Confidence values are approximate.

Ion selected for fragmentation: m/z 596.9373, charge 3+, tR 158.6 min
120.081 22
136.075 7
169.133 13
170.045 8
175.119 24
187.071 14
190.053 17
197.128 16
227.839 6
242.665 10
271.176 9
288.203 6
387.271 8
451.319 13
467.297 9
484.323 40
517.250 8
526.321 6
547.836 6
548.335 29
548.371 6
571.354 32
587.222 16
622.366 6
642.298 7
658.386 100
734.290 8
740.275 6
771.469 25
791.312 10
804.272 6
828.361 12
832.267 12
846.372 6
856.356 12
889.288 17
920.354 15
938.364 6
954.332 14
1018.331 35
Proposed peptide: (ac)-M(ox)DRS(ph)GFGEISSPVIR (confident)
Elemental formula: C72H118N21O28PS | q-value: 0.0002 | Order not shown by the fragments: D2-F6
Fragment annotation: 120.081 -> F immonium, 169.133 -> internal-PV-CO, 175.119 -> y1, 187.071 -> internal-GE, 190.053 -> b1, 197.128 -> internal-PV, 242.665 -> y4++, 271.176 -> y2-NH3, 288.203 -> y2, 387.271 -> y3, 467.297 -> y4-NH3, 484.323 -> y4, 571.354 -> y5, 587.222 -> b5-H3PO4, 658.386 -> y6, 734.290 -> b6-H3PO4, 771.469 -> y7, 791.312 -> b7-H3PO4, 804.272 -> a6, 832.267 -> b6, 889.288 -> b7, 920.354 -> b8-H3PO4, 954.332 -> b8-CH4SO, 1018.331 -> b8

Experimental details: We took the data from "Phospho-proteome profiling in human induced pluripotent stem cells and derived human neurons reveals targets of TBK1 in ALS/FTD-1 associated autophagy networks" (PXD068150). Sample: Homo sapiens. The sample: method: TMTpro 18-plex, Orbitrap HCD MS2. Protease: trypsin. Tandem mass spectra were obtained by HCD.